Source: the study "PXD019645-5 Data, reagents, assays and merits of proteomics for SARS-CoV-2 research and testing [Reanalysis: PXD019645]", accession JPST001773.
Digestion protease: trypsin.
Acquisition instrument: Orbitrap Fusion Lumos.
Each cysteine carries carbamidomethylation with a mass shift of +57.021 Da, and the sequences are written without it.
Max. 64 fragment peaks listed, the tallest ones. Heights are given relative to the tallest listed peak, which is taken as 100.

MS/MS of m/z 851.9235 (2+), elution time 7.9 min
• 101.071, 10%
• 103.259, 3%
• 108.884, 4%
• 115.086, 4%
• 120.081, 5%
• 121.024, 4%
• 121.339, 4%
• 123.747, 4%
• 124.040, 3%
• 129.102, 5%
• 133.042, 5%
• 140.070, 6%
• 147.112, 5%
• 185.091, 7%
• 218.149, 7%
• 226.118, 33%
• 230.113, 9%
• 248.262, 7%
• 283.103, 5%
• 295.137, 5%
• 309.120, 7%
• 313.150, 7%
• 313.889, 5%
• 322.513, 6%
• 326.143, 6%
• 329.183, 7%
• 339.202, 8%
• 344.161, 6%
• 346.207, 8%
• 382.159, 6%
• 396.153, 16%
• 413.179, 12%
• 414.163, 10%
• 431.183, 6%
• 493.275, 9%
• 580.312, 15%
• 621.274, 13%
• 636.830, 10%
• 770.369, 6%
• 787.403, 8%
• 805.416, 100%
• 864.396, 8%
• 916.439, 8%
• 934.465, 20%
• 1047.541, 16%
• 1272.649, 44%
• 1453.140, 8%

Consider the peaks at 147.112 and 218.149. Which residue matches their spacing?
The residue mass of alanine (A) is 71.037, which matches the gap of 71.037.

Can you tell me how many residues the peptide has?
15 residues.

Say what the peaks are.
101.071: a_1, 120.081: imm F, 129.102: y_1-H2O, 147.112: y_1, 185.091: internal SP, 218.149: y_2, 226.118: internal PQ, 230.113: b_2, 295.137: internal SPQ-H2O, 313.150: internal SPQ, 326.143: b_3-H2O, 329.183: y_3-NH3, 339.202: internal PQL, 344.161: b_3, 346.207: y_3, 413.179: b_4-H2O, 414.163: b_4-NH3, 431.183: b_4, 493.275: y_4, 580.312: y_5, 636.830: y_11++, 787.403: y_7-H2O, 805.416: y_7, 916.439: y_8-H2O, 934.465: y_8, 1047.541: y_9, 1272.649: y_11

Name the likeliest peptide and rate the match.
QTNSPQLEPQSFQAK - secure

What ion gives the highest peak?
m/z 805.416 is identified as y_7, representing the last 7 residues (PQSFQAK), charge 1+.